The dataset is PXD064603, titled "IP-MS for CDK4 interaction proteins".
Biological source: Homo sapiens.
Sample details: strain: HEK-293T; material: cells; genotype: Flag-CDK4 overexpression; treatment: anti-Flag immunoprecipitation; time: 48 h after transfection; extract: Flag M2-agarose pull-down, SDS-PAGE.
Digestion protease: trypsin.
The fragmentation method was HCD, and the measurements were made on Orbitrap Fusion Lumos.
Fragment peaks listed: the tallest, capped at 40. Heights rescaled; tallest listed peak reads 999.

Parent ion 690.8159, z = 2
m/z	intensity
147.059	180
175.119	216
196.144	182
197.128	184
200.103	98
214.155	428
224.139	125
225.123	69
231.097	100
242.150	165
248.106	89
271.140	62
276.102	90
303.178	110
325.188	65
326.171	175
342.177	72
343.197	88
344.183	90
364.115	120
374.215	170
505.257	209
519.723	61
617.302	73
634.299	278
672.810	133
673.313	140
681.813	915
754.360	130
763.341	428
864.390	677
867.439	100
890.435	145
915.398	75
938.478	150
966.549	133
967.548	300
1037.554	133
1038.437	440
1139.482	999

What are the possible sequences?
{"QLTC(+71.04)TEEMAQR": "90%"}

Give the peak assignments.
175.119 y1
200.103 int(AQ)
214.155 a2
224.139 b2-H2O
225.123 b2-NH3
231.097 int(TE)
242.150 b2
248.106 int(TC(+71.04)-CO)
276.102 int(TC(+71.04))
303.178 y2
325.188 b3-H2O
326.171 b3-NH3
343.197 b3
374.215 y3
505.257 y4
519.723 y8(2+)
634.299 y5
681.813 p-H2O(2+)
763.341 y6
864.390 y7
1038.437 y8
1139.482 y9

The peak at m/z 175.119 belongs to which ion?
What appears at m/z 175.119 is y1, namely the last residue (R), charge 1+.

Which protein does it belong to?
Na(+)/H(+) exchange regulatory cofactor NHE-RF2 (NHERF2, Q15599), residues 100 to 110.